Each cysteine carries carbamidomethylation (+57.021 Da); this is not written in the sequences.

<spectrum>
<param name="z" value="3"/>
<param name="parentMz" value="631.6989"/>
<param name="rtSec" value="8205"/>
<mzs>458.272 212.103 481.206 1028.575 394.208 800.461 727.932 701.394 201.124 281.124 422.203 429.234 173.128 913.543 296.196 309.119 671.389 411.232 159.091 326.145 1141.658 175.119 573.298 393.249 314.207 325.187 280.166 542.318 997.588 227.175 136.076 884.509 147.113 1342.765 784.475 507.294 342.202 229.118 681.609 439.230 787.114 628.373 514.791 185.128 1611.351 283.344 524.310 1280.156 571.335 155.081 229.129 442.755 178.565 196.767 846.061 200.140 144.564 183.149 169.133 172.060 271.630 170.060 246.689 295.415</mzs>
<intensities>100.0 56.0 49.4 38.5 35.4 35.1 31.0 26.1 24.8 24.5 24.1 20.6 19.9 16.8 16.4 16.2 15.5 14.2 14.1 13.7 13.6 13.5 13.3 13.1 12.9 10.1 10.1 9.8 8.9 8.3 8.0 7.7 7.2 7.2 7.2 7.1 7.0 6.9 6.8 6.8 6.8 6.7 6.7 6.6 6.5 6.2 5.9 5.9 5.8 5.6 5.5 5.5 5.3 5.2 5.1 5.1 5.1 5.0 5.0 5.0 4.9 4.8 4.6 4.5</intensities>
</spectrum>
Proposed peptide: GGPNIISLLDIVKDPVSR - moderate; or GGPNIISLIDIVKDPVSR - very weak
Neutral mass: 1892.075 Da
Fragment matches for the leading candidate: 175.119: y1; 458.272: y4; 573.298: y5; 701.394: y6; 800.461: y7; 913.543: y8; 1028.575: y9; 514.791: y9++; 1141.658: y10; 571.335: y10++; 671.389: y12++; 727.932: y13++; 784.475: y14++; 212.103: b3; 326.145: b4; 439.230: b5; 309.119: b4-NH3; 422.203: b5-NH3; 411.232: a5; 155.081: int(GP); 173.128: int(IS-CO); 201.124: int(IS); 227.175: int(II); 229.118: int(LD); 296.196: int(IIS-H2O); 314.207: int(IIS); 325.187: int(PNI); 342.202: int(LLD); 429.234: int(SLLD)

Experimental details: Sample species: Dicentrarchus labrax. Experimental condition: material: liver; time: 85 days of feeding. The proteins had been digested by trypsin. Instrument: Q Exactive.